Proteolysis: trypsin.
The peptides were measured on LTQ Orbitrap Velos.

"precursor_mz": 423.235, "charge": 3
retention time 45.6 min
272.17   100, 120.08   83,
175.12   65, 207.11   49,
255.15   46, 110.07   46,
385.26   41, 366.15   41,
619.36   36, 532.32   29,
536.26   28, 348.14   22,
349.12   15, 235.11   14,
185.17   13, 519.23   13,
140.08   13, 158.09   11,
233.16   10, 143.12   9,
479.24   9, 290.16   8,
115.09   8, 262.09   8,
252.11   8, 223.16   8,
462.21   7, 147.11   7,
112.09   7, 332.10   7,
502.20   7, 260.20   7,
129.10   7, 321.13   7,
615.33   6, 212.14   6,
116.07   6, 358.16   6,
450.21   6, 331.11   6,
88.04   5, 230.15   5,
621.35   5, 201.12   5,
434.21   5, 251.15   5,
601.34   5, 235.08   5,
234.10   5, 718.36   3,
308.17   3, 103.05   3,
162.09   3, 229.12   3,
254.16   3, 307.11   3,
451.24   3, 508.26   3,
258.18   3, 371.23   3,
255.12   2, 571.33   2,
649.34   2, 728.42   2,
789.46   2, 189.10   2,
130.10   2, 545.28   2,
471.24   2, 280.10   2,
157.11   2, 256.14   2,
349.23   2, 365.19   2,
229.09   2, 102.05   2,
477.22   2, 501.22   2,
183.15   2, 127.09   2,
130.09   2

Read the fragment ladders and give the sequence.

The precursor at m/z 423.235 with charge 3+ has a neutral mass of 1266.683 Da.

Here is the y series, read from the C-terminus and starting from water plus a proton (19.018):
y1 175.12: +156.10 = R
y2 272.17: +97.05 = P
y3 385.26: +113.09 = L/I
y4 532.32: +147.06 = F
y5 619.36: +87.04 = S
y7 789.46: +170.10 = perhaps A + V, or G + L/I (order unknown)
Beyond the last y ion, up to the whole peptide (MH+): 478.23 = an unread stretch

The b series is read from the N-terminus and starts from a proton (1.007):
b2 229.09: +228.08 = perhaps M + P, or N + N (order unknown)
b3 366.15: +137.06 = H
b4 479.24: +113.09 = L/I
b5 536.26: +57.02 = G
b6 649.34: +113.08 = L/I

These steps get as far as [228.08 Da]HLGLSFLPR, leaving the gaps open. I and L are not distinguished.

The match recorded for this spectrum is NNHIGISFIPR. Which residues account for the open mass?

NN weighs 228.086, for the gap of 228.08.
Whole peptide: calculated 1266.683 Da, measured 1266.683.

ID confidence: confident
Fragment assignments: imm. H = 110.07, imm. R-NH3 = 112.09, imm. F = 120.08, y1-H2O = 157.11, y1-NH3 = 158.09, y1 = 175.12, int. IS = 201.12, int. SF-CO = 207.11, int. HI-CO = 223.16, b2 = 229.09, int. SF = 235.11, int. HI = 251.15, int. NH = 252.11, y2-H2O = 254.16, y2-NH3 = 255.15, y2 = 272.17, int. HIG = 308.17, b3-H2O = 348.14, b3-NH3 = 349.12, int. NHI = 365.19, b3 = 366.15, int. IGIS = 371.23, y3 = 385.26, a4 = 451.24, b4-NH3 = 462.21, b4 = 479.24, a5 = 508.26, b5-NH3 = 519.23, y4 = 532.32, b5 = 536.26, y5-H2O = 601.34, y5 = 619.36, b6 = 649.34, b7-H2O = 718.36, y7 = 789.46